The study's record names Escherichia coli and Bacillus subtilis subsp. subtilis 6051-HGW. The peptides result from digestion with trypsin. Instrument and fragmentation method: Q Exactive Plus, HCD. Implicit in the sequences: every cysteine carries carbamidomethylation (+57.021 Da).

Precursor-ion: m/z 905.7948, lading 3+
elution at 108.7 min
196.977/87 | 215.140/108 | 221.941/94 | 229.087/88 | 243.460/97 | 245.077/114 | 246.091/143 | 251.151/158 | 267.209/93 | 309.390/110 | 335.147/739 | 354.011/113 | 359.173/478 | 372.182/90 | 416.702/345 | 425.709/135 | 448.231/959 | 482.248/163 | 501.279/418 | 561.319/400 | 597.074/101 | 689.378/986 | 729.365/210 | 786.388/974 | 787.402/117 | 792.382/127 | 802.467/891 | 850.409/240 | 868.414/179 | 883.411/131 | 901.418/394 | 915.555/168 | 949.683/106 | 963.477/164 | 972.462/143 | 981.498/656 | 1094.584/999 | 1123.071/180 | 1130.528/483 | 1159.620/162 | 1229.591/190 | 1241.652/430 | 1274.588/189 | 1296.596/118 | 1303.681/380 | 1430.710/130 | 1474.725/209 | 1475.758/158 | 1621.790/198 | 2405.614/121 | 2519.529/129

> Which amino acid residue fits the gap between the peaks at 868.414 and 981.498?
The gap is 113.084, which matches leucine or isoleucine (L/I), residue mass 113.084.

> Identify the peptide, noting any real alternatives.
HLNVSETSLIFGNGSDEIIQIICR
Est. probability: 99%

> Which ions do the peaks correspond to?
internal DE 245.077; b2 251.151; y2 335.147; b8-H2O^2 425.709; y3 448.231; b9-H2O^2 482.248; y4 561.319; y5 689.378; y13-NH3^2 729.365; y6 802.467; b8-H2O 850.409; b8 868.414; y7 915.555; b9-H2O 963.477; b9 981.498; b10 1094.584; y9 1159.620; b11 1241.652; y11 1303.681; y13 1474.725; y14 1621.790

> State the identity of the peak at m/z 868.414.
At m/z 868.414 the ion is b8, which denotes the first 8 residues (HLNVSETS), charge 1+.